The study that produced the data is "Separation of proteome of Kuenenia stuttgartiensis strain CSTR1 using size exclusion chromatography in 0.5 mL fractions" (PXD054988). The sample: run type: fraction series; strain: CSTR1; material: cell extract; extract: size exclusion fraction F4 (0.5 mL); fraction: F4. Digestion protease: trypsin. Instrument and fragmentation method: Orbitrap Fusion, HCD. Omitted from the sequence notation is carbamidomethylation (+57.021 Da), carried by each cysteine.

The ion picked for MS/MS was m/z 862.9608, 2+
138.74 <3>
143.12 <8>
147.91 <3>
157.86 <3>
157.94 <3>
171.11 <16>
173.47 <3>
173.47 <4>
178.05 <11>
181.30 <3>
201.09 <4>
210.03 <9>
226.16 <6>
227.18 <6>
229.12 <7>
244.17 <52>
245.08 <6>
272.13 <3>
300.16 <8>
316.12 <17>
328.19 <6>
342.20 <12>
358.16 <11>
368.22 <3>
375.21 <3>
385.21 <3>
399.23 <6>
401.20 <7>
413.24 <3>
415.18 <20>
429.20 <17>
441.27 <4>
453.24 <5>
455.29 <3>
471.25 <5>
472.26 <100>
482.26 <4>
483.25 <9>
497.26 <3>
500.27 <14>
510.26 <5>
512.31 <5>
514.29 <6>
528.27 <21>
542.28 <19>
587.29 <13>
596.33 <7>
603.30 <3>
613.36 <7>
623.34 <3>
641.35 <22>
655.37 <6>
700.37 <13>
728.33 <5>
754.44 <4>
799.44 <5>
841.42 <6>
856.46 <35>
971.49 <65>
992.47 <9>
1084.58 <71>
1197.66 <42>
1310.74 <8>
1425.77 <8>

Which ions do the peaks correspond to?
143.12 -> a2, 171.11 -> b2, 201.09 -> internal AE, 226.16 -> y2-H2O, 227.18 -> internal LL, 229.12 -> internal DL, 244.17 -> y2, 245.08 -> internal ED, 272.13 -> internal DGV, 300.16 -> b3, 316.12 -> internal AED, 328.19 -> internal VLD, 342.20 -> internal DLL, 358.16 -> internal EDL, 375.21 -> y3, 385.21 -> internal IDGV, 399.23 -> internal LIDG, 415.18 -> b4, 429.20 -> internal AEDL, 455.29 -> internal DLLI, 471.25 -> internal EDLL, 472.26 -> y4, 500.27 -> a5, 510.26 -> b5-H2O, 528.27 -> b5, 587.29 -> y5, 613.36 -> a6, 623.34 -> b6-H2O, 641.35 -> b6, 700.37 -> y6, 754.44 -> b7, 799.44 -> y7, 856.46 -> y8, 971.49 -> y9, 1084.58 -> y10, 1197.66 -> y11, 1310.74 -> y12, 1425.77 -> y13

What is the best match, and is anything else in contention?
VAEDLLIDGVLDPMPK [almost certain]

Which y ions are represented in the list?
y2, y3, y4, y5, y6, y7, y8, y9, y10, y11, y12 and y13.

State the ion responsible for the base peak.
What appears at m/z 472.26 is y4, namely the last 4 residues (PMPK), charge 1+.

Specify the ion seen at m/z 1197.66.
That peak, m/z 1197.66, is y11: the last 11 residues (LIDGVLDPMPK), charge 1+.

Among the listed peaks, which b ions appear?
b2, b3, b4, b5, b6 and b7.